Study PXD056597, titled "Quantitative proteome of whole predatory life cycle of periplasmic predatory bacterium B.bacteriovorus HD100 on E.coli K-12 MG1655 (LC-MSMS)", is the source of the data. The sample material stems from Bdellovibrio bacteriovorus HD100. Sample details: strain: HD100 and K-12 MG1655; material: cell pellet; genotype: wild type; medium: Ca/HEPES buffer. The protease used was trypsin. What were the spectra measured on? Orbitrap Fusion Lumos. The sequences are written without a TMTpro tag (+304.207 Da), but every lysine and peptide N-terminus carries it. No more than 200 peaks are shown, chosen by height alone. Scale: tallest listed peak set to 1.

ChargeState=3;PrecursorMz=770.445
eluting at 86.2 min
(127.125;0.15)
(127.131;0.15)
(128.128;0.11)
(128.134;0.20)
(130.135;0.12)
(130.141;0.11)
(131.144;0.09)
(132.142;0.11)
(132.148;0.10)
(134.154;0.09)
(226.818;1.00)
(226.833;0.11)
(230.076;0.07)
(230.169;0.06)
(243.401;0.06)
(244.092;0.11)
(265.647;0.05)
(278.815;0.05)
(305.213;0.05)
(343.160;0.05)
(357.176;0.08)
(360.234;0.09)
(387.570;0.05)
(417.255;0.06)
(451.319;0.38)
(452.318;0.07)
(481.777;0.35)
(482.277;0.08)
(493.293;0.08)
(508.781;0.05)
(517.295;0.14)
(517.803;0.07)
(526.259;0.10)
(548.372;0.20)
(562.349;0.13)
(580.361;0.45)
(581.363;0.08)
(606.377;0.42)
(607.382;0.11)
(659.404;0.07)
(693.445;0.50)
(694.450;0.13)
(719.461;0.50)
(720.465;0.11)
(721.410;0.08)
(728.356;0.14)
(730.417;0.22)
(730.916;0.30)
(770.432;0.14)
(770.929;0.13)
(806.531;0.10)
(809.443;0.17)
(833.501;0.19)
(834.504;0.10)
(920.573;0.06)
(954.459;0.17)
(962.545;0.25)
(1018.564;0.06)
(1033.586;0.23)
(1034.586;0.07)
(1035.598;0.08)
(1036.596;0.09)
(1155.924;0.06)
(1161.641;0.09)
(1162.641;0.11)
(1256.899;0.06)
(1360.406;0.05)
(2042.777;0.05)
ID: TSILNEAQLDNLLEK
Est. probability: 0.99
Elemental formula: C89[13C]14H175N21[15N]4O33
Share of listed intensity explained: 59%
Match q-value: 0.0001
Source protein: KAP NTPase domain-containing protein (Bd0194, Q6MR98)
Location: 681-695
Measured neutral mass: 2308.313 Da
Peak assignments:
  719.461 b4+
  693.445 y3+
  580.361 y2+
  606.377 b3+
  451.319 y1+
  962.545 b6+
  1033.586 b7+
  128.134 reporter
  833.501 b5+
  127.131 reporter
  127.125 reporter
  694.450 y3+ 13C
  562.349 y2-H2O+
  130.135 reporter
  244.092 int(NE)
  128.128 reporter
  1162.641 b8+ 13C
  607.382 b3+ 13C
  720.465 b4+ 13C
  130.141 reporter
  132.142 reporter
  834.504 b5+ 13C
  806.531 y4+
  132.148 reporter
  134.154 reporter
  1161.641 b8+
  1036.596 y6+ 13C
  131.144 reporter
  493.293 b2+
  581.363 y2+ 13C
  1035.598 y6+
  357.176 int(LNE)
  230.076 int(DN)
  452.318 y1+ 13C
  1034.586 b7+ 13C
  920.573 y5+
  1018.564 y6-NH3+
  305.213 tag ion
  343.160 int(LDN)